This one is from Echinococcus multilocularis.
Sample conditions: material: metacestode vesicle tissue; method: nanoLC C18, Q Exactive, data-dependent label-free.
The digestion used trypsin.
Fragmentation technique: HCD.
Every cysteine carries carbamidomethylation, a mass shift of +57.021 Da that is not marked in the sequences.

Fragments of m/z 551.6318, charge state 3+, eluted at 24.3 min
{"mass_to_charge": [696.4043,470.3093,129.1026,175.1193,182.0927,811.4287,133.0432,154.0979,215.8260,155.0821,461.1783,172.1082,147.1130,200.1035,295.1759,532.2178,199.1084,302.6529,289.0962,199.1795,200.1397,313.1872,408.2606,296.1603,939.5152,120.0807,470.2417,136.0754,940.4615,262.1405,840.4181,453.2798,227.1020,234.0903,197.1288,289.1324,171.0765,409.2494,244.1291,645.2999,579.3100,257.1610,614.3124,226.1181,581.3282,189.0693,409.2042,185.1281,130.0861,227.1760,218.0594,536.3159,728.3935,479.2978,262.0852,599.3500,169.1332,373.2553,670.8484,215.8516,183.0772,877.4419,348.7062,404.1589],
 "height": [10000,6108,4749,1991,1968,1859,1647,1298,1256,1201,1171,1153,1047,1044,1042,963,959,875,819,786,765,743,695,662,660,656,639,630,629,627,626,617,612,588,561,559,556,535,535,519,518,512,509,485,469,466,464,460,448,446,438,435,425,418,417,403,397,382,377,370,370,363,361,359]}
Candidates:
1) QALLAGCKDPEPVVR, firm, 99%
Mods: only the fixed ones; Elemental formula: C71H121N21O22S; Mass error: +1.2 ppm; Share of listed intensity explained: 67%; Bond coverage: 9 of 14; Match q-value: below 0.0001; Protein's organism: Echinococcus multilocularis; Order not fixed by the main ion series: Q1-A2, A5-K8
Peak annotations: C(cam) immonium 133.0432; PV-CO internal 169.1332; a2 172.1082; y1 175.1193; b2-H2O 182.0927; b2-NH3 183.0772; AL internal 185.1281; PV internal 197.1288; PE-CO internal 199.1084; LL-CO internal 199.1795; b2 200.1035; GC internal 218.0594; PE internal 227.1020; LL internal 227.1760; KD internal 244.1291; y2-NH3 257.1610; AGC internal 289.0962; CK internal 289.1324; b3-H2O 295.1759; b3-NH3 296.1603; b3 313.1872; y6^2+ 348.7062; y3 373.2553; CKD internal 404.1589; b4-H2O 408.2606; b4-NH3 409.2494; y4-NH3 453.2798; GCKD internal 461.1783; b9-H2O^2+ 470.2417; y4 470.3093; b5-H2O 479.2978; b6-H2O 536.3159; y5 599.3500; y11^2+ 614.3124; y12^2+ 670.8484; y6 696.4043; y7 811.4287; b9-NH3 940.4615